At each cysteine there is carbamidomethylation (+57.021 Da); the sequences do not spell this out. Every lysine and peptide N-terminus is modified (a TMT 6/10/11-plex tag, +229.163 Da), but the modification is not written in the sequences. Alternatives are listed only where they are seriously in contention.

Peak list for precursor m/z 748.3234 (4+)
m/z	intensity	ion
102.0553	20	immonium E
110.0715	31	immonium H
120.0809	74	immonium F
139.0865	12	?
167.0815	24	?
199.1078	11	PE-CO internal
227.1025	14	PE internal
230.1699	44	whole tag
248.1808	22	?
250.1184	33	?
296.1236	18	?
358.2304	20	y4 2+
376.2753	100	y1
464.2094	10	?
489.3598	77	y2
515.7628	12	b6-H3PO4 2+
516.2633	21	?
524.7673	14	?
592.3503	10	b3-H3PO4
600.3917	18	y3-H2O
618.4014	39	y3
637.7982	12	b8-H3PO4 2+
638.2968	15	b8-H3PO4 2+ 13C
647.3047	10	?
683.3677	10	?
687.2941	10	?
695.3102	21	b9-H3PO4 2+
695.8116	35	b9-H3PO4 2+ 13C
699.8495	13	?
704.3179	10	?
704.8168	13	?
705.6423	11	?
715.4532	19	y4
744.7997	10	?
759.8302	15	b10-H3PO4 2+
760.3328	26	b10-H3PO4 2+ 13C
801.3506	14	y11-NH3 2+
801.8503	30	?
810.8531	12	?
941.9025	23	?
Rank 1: RHS[Phospho]WHDEDDETFDES[Phospho]PELK (90%) or RHS[Phospho]WHDEDDET[Phospho]FDESPELK (10%)
The site of the modification is ambiguous.
Theoretical neutral mass: 2989.2574 Da
Precursor error: +2.4 ppm
Backbone bonds with an ion: 4 of 18
Species: Mus musculus
Neutral mass: 2989.264 Da
Order not fixed by the main ion series: R1-S15

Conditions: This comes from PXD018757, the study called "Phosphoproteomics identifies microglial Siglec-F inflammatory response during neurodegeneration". The analysed material came from Mus musculus. Sample conditions: method: TMT labelled, phosphopeptide enrichment, LC-MS/MS. For digestion, trypsin was used. The technique used to fragment the peptides was HCD.